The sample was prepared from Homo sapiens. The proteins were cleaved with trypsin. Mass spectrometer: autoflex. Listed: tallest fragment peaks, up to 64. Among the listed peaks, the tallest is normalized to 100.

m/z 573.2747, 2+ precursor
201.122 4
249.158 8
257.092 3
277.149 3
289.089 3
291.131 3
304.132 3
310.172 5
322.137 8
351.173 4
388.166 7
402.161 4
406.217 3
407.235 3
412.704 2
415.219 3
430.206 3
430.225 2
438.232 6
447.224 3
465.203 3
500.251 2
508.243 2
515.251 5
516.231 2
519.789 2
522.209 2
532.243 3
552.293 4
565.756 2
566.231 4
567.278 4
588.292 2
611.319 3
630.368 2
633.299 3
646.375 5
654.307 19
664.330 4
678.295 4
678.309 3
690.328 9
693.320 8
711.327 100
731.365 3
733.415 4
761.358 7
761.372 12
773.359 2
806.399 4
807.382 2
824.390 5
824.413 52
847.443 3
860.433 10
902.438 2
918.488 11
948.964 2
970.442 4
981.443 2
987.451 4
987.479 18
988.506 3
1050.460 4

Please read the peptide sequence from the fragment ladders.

A neutral mass of 1144.535 Da follows from the precursor at m/z 573.2747 with charge 2+.

Start at 19.018 (water plus a proton) and follow the y series from the C-terminus:
y2 310.172: +291.154 = maybe K + Y; order not shown
y3 438.232: +128.060 = Q
y4 567.278: +129.046 = E
y5 654.307: +87.029 = S
y6 711.327: +57.020 = G
y7 824.413: +113.086 = L/I
y8 987.479: +163.066 = Y
Delta mass, final y ion to intact peptide (MH+): 158.06 = maybe A + S, or G + T; order not shown

Putting the steps together: [158.06 Da]YLGSEQ[291.154 Da]. This is not a full sequence. Each L may be isoleucine.

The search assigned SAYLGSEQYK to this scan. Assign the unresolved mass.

158.06: SA, 158.069 by calculation
291.154: YK, 291.158 by calculation
Whole peptide: calculated 1144.540 Da, measured 1144.535.

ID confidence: confident
Identified fragments: y6 711.327 | y7 824.413 | y5 654.307 | y8 987.479 | b3 322.137 | y6-H2O 693.320 | y3 438.232 | y2 310.172 | y4 567.278 | int. GSEQ 402.161 | y7-H2O 806.399 | y8-NH3 970.442 | b3-H2O 304.132 | y7-NH3 807.382 | y7^2 412.704